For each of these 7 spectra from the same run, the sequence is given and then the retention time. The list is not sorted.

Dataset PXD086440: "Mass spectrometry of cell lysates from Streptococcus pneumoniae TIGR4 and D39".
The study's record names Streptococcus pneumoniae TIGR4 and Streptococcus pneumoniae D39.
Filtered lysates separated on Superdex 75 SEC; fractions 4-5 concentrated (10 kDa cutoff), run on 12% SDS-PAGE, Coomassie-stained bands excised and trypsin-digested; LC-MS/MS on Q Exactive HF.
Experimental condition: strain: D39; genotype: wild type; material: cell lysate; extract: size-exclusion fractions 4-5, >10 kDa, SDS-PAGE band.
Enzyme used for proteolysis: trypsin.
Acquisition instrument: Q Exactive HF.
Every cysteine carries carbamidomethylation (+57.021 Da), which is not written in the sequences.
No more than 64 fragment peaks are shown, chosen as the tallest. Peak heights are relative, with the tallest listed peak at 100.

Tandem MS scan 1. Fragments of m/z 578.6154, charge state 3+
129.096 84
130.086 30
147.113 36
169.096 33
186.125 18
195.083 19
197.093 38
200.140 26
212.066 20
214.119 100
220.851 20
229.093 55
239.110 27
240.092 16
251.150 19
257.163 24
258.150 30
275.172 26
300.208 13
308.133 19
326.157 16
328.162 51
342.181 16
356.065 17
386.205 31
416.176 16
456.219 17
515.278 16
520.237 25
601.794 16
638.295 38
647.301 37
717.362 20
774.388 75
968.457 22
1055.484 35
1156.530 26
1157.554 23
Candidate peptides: {"VNNIHTSGHGGQQEQK": 0.99}
Peak annotations: {"214.119": "b2", "774.388": "y7", "229.093": "internal NN", "328.162": "b3", "197.093": "b2-NH3", "638.295": "y12-H2O++", "647.301": "y12++", "147.113": "y1", "1055.484": "y10", "386.205": "y3-H2O", "130.086": "y1-NH3", "258.150": "y2-NH3", "275.172": "y2", "1156.530": "y11", "257.163": "y2-H2O", "968.457": "y9", "717.362": "y6", "251.150": "internal IH", "186.125": "a2", "456.219": "y8++", "342.181": "internal NNI", "601.794": "b12++"}
Retention time: 13.2 min

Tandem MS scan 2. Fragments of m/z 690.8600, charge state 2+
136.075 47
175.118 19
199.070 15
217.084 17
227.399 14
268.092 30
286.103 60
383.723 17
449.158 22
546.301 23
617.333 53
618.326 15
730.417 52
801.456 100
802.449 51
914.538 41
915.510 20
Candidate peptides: {"DTSYIALASNAVR": 0.99}
Peak annotations: {"801.456": "y8", "286.103": "b3-H2O", "617.333": "y6", "730.417": "y7", "136.075": "immonium Y", "914.538": "y9", "546.301": "y5", "175.118": "y1", "217.084": "b2", "199.070": "b2-H2O"}
Retention time: 65.3 min

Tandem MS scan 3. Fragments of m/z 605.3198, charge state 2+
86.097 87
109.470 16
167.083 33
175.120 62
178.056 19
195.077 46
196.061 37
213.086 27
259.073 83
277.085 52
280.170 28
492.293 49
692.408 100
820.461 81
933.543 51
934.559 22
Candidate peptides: {"EM(ox)IQSIFAVR": 0.99}
Peak annotations: {"692.408": "y6", "86.097": "immonium L/I", "259.073": "b2-H2O", "820.461": "y7", "175.120": "y1", "277.085": "b2", "933.543": "y8", "492.293": "y4", "213.086": "b2-CH4SO"}
Retention time: 68.3 min

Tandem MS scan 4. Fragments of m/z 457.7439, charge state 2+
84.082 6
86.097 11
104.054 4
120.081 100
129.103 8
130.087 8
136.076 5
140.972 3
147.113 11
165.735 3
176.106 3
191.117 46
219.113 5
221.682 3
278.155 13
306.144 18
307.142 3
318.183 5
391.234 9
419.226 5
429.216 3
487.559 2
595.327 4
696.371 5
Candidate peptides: {"AFTGFLMK": 0.99}
Peak annotations: {"120.081": "immonium F", "191.117": "a2", "306.144": "internal FTG", "278.155": "y2", "86.097": "immonium L/I", "147.113": "y1", "391.234": "y3", "129.103": "y1-H2O", "130.087": "y1-NH3", "84.082": "immonium K-NH3", "219.113": "b2", "696.371": "y6", "419.226": "internal TGFL", "318.183": "internal GFL", "595.327": "y5", "104.054": "immonium M"}
Retention time: 67.7 min

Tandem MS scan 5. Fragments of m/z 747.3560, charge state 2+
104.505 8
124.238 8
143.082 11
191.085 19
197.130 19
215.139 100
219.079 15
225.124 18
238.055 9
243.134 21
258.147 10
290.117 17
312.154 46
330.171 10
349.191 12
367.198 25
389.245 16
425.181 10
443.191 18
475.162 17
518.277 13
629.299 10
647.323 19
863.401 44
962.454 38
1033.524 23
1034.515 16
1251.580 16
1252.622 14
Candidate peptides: {"EISMAVSEEELEK": 0.99}
Peak annotations: {"215.139": "a2", "312.154": "b3-H2O", "863.401": "y7", "962.454": "y8", "1033.524": "y9", "243.134": "b2", "647.323": "y5", "191.085": "internal SM-CO", "443.191": "b4-H2O", "225.124": "b2-H2O", "290.117": "internal SMA", "1251.580": "y11", "389.245": "y3", "219.079": "internal SM", "518.277": "y4", "258.147": "y2-H2O", "330.171": "b3"}
Retention time: 61.1 min

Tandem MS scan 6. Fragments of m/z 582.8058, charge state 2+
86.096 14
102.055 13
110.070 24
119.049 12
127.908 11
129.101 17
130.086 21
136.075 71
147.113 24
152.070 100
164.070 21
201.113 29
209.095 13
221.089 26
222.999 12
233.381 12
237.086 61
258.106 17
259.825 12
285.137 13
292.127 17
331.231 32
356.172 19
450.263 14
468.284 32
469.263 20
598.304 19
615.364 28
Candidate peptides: {"YGSEIFHALK": 0.99}
Peak annotations: {"136.075": "immonium Y", "331.231": "y3", "468.284": "y4", "615.364": "y5", "221.089": "b2", "110.070": "immonium H", "147.113": "y1", "130.086": "y1-NH3", "129.101": "y1-H2O", "86.096": "immonium L/I", "102.055": "immonium E"}
Retention time: 62.5 min

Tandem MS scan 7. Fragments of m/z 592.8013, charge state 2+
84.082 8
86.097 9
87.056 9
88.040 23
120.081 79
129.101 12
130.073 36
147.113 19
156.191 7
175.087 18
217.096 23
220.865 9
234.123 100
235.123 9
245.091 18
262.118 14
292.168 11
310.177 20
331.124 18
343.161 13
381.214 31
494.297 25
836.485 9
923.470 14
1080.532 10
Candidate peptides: {"NFSNEVLAYK": 0.99}
Peak annotations: {"234.123": "a2", "120.081": "immonium F", "381.214": "y3", "494.297": "y4", "310.177": "y2", "147.113": "y1", "331.124": "internal SNE", "245.091": "b2-NH3", "262.118": "b2", "343.161": "internal NEV", "129.101": "y1-H2O", "292.168": "y2-H2O", "86.097": "immonium L/I", "87.056": "a1", "84.082": "immonium K-NH3"}
Retention time: 60.6 min